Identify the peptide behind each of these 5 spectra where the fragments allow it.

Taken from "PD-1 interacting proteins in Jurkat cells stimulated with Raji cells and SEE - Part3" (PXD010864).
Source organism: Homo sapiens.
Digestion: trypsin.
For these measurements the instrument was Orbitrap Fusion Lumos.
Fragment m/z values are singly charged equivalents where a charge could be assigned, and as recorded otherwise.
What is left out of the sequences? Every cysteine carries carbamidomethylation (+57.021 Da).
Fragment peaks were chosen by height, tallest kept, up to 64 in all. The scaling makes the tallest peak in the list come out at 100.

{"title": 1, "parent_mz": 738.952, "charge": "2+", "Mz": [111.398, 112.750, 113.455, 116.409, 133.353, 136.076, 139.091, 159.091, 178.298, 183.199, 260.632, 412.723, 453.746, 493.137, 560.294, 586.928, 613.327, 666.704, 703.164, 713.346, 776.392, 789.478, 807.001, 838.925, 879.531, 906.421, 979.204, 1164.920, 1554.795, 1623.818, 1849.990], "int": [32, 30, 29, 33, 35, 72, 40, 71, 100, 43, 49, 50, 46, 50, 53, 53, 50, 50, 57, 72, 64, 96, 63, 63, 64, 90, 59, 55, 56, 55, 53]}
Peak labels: none made
Top hit: no peptide assigned

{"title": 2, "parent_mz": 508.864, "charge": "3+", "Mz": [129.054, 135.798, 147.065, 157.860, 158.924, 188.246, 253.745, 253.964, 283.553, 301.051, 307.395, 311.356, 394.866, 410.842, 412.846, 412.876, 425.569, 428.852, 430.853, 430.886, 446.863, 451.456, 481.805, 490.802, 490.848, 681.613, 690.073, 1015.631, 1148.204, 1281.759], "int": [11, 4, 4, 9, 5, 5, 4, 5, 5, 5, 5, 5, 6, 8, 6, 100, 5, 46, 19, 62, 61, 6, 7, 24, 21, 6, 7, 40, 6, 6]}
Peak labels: none made
Top hit: no confident match

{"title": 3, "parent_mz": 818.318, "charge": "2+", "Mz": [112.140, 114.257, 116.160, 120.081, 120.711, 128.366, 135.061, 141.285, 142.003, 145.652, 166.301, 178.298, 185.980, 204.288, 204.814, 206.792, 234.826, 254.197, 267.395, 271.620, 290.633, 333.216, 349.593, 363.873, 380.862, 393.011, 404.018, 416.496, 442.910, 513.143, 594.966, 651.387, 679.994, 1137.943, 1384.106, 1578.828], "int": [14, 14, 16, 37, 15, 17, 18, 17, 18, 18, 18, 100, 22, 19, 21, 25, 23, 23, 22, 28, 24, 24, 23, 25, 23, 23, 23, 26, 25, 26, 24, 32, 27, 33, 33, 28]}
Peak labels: none made
Top hit: no reliable match

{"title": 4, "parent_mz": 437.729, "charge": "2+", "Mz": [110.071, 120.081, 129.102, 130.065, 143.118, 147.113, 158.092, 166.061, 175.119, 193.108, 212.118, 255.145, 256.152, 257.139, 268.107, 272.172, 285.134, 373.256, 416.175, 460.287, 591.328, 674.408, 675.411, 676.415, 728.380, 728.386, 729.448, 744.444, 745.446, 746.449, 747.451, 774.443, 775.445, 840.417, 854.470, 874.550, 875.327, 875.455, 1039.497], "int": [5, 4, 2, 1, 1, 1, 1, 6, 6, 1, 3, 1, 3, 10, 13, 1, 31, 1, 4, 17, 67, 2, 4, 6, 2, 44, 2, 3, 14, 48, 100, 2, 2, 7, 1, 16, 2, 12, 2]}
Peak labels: none made
Top hit: no confident match

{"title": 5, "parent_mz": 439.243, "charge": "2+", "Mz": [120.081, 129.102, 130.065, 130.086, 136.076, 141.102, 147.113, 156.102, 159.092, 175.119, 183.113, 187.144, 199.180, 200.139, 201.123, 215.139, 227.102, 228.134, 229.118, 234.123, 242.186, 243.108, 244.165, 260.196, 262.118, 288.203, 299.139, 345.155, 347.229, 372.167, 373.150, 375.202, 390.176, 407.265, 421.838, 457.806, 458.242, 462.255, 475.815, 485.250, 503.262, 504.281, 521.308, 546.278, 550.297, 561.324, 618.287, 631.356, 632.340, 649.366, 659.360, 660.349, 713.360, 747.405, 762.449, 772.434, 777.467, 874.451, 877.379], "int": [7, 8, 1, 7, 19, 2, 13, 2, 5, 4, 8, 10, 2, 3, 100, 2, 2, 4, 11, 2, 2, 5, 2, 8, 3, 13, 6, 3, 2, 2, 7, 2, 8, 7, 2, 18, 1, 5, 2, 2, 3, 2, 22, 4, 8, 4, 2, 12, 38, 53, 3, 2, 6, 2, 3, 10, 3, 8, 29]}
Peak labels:
a2: 201.123
y5: 649.366
y5-NH3: 632.340
y4: 521.308
y1: 147.113
b2: 229.118
y2: 260.196
y1-H2O: 129.102
internal QNF: 390.176
y3: 407.265
Imm-F: 120.081
y1-NH3: 130.086
b6-H2O: 713.360
internal QN: 243.108
internal NF: 262.118
internal LQNF: 503.262
y6: 762.449
internal NFL: 375.202
b5: 618.287
internal NF-CO: 234.123
y4-NH3: 504.281
y2-H2O: 242.186
Top hit: DLQNFLK [very likely]
Calculated mass: 876.4705 Da
Protein: Protein S100-A9 (S100A9, P06702)